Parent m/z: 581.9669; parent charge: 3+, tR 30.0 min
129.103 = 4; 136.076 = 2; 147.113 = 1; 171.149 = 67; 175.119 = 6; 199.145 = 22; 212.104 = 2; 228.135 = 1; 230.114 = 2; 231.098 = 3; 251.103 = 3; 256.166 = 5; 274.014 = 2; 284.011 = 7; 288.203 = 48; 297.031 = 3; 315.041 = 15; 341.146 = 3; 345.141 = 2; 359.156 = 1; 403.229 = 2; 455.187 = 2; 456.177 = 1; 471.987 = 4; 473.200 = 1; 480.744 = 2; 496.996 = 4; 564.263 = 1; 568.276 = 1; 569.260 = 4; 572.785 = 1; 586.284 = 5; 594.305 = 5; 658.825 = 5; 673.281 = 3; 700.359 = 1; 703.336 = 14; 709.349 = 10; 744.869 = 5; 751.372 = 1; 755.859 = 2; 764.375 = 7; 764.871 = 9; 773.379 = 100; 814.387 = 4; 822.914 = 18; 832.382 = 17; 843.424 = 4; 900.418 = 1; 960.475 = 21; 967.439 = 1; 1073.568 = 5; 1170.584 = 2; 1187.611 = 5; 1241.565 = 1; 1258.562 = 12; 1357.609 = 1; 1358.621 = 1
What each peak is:
ion	m/z
y1	175.119
y2	288.203
y3	403.229
y6	703.336
y7	832.382
y8	960.475
y8^2	480.744
y9	1073.568
y10	1187.611
y10^2	594.305
y11^2	658.825
y12^2	709.349
y13^2	744.869
y14^2	773.379
y15^2	822.914
b2	199.145
b3	256.166
y10-NH3	1170.584
y14-H2O^2	764.375
y14-NH3^2	764.871
a2	171.149
internal GAT-H2O	212.104
internal NI	228.135
internal GAT	230.114
internal TE	231.098
internal TEN	345.141
internal GATE	359.156
Sequence: VVGATENIKEGNEDIR (confidence 99%)
Elemental formula: C72H122N22O28; Theoretical neutral mass: 1742.8799 Da; Error: -0.6 ppm; Protein: Syntaxin-18 (STX18, Q9P2W9); Residues: 288-303; Organism: Homo sapiens; Order taken from the database: G11-E13

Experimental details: Organism of origin: Homo sapiens. Ions fragmented via HCD.